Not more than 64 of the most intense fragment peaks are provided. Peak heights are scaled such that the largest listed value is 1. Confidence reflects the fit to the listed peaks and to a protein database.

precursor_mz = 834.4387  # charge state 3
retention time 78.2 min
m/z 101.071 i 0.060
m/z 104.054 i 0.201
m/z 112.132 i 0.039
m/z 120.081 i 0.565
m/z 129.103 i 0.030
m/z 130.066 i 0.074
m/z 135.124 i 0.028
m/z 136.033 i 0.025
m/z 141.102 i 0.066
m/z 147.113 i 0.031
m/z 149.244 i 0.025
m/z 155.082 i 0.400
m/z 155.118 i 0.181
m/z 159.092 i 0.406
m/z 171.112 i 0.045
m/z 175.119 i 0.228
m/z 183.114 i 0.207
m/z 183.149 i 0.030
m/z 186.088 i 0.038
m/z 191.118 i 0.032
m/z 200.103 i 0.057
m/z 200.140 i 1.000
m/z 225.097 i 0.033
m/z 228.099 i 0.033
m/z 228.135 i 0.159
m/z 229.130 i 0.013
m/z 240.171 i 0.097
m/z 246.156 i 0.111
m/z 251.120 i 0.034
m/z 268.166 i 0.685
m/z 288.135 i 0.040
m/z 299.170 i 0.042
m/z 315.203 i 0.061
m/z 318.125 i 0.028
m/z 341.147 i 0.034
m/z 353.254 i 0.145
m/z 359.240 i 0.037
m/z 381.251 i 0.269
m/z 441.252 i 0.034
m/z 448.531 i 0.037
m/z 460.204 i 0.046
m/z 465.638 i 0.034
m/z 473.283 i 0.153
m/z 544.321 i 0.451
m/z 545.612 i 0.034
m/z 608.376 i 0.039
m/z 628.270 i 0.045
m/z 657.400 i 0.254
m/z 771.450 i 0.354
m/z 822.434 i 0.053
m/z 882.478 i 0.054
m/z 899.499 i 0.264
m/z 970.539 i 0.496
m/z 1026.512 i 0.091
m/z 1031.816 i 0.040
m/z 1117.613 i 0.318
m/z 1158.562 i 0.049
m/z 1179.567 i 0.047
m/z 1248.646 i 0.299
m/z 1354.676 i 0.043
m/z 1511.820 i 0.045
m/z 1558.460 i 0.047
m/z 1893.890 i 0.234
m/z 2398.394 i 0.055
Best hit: NIPGLLPSSSTWMFAQNIANLAR
Assignment confidence: 99%
Intensity explained: 77%; Bonds covered: 13 of 22; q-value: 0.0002; Source protein: proton-translocating NAD(P)(+) transhydrogenase (TPE_1738, S5ZNP3); Location: 315-337
Peak labels:
m/z 101.071 i 0.060 label imm Q
m/z 104.054 i 0.201 label imm M
m/z 112.132 i 0.039 label ?
m/z 120.081 i 0.565 label imm F
m/z 129.103 i 0.030 label ?
m/z 130.066 i 0.074 label ?
m/z 135.124 i 0.028 label ?
m/z 136.033 i 0.025 label ?
m/z 141.102 i 0.066 label ?
m/z 147.113 i 0.031 label ?
m/z 149.244 i 0.025 label ?
m/z 155.082 i 0.400 label internal-PG
m/z 155.118 i 0.181 label ?
m/z 159.092 i 0.406 label imm W
m/z 171.112 i 0.045 label internal-GL
m/z 175.119 i 0.228 label y1
m/z 183.114 i 0.207 label ?
m/z 183.149 i 0.030 label ?
m/z 186.088 i 0.038 label internal-AN
m/z 191.118 i 0.032 label ?
m/z 200.103 i 0.057 label internal-AQ
m/z 200.140 i 1.000 label a2
m/z 225.097 i 0.033 label ?
m/z 228.099 i 0.033 label ?
m/z 228.135 i 0.159 label b2
m/z 229.130 i 0.013 label y2-NH3
m/z 240.171 i 0.097 label ?
m/z 246.156 i 0.111 label y2
m/z 251.120 i 0.034 label ?
m/z 268.166 i 0.685 label internal-IPG
m/z 288.135 i 0.040 label internal-TW
m/z 299.170 i 0.042 label internal-NIA
m/z 315.203 i 0.061 label ?
m/z 318.125 i 0.028 label internal-WM
m/z 341.147 i 0.034 label ?
m/z 353.254 i 0.145 label ?
m/z 359.240 i 0.037 label y3
m/z 381.251 i 0.269 label internal-IPGL
m/z 441.252 i 0.034 label ?
m/z 448.531 i 0.037 label ?
m/z 460.204 i 0.046 label internal-PSSST
m/z 465.638 i 0.034 label ?
m/z 473.283 i 0.153 label y4
m/z 544.321 i 0.451 label y5
m/z 545.612 i 0.034 label ?
m/z 608.376 i 0.039 label b6
m/z 628.270 i 0.045 label ?
m/z 657.400 i 0.254 label y6
m/z 771.450 i 0.354 label y7
m/z 822.434 i 0.053 label ?
m/z 882.478 i 0.054 label y8-NH3
m/z 899.499 i 0.264 label y8
m/z 970.539 i 0.496 label y9
m/z 1026.512 i 0.091 label ?
m/z 1031.816 i 0.040 label ?
m/z 1117.613 i 0.318 label y10
m/z 1158.562 i 0.049 label ?
m/z 1179.567 i 0.047 label ?
m/z 1248.646 i 0.299 label y11
m/z 1354.676 i 0.043 label ?
m/z 1511.820 i 0.045 label ?
m/z 1558.460 i 0.047 label ?
m/z 1893.890 i 0.234 label ?
m/z 2398.394 i 0.055 label ?

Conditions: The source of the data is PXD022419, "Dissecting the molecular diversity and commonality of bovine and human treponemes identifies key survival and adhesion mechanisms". Conditions of this sample: organism: Treponema pedis; material: cell pellet. The peptides come from proteins digested with trypsin. Measured on Q Exactive.